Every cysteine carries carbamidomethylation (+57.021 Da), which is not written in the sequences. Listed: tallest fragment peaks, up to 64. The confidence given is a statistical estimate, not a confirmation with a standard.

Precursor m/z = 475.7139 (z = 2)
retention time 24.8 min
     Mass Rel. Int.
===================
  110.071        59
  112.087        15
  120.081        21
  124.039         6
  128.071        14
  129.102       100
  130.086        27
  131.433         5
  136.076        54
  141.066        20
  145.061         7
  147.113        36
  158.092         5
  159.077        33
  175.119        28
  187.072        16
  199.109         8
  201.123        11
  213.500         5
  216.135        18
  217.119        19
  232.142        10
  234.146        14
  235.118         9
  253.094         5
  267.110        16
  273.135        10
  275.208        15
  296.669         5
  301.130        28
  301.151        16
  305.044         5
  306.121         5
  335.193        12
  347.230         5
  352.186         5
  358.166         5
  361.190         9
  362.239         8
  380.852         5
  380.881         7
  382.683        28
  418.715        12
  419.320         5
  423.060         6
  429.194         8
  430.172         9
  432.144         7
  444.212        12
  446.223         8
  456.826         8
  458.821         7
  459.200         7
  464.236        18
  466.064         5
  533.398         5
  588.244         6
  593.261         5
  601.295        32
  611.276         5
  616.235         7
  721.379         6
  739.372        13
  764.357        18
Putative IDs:
1. GEYHETSK (99%)
Mods: none
Molecular formula: C40H59N11O16
Share of listed intensity explained: 62%
Cleavages seen: 6 of 7
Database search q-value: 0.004
Order not shown by the fragments: G1-E2
What each peak is: y(1) +K (147.11); y(2) +S (234.15); y(3) +T (335.19); y(4) +E (464.24); y(5) +H (601.30); y(5)(2+) (301.15); y(6) +Y (764.36); y(6)(2+) (382.68); b(2) +GE (187.07); b(5) +YHE (616.24); y(1)-H2O (129.10); y(1)-NH3 (130.09); y(2)-H2O (216.14); y(2)-NH3 (217.12); y(4)-H2O (446.22); a(2) (159.08); a(5) (588.24); HE internal (267.11); YH-CO internal (273.14); YH internal (301.13); EYH internal (430.17); H immonium (110.07); Y immonium (136.08)

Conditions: The proteins were cleaved with trypsin. Note that the data were acquired on Orbitrap Exploris 480 with HCD fragmentation.